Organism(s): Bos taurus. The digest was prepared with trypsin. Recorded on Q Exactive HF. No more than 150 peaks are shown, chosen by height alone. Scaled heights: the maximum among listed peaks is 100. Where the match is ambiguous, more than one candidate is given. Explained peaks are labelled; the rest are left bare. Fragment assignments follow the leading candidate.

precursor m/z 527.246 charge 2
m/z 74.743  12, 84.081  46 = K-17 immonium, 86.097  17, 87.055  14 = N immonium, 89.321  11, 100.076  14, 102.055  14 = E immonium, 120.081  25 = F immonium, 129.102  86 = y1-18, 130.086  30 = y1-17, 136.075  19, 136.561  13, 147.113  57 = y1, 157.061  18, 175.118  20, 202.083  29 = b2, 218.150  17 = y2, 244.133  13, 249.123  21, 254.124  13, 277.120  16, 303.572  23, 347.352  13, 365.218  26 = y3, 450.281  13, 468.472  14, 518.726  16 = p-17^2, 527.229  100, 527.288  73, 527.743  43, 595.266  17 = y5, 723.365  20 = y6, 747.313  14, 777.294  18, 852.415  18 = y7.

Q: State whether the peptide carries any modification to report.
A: Yes. Mods: deamidation on N5.

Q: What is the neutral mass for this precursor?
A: 1052.477 Da, obtained as 2 × (m/z − 1.00728).

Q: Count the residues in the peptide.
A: Length: 9 residues.

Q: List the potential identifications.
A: SNEKN[+0.9840]DFAK - 0.95

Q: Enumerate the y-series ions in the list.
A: y1, y2, y3, y5, y6 and y7.

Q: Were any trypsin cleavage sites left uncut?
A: Uncut after K4; total 1.

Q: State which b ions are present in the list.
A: b2.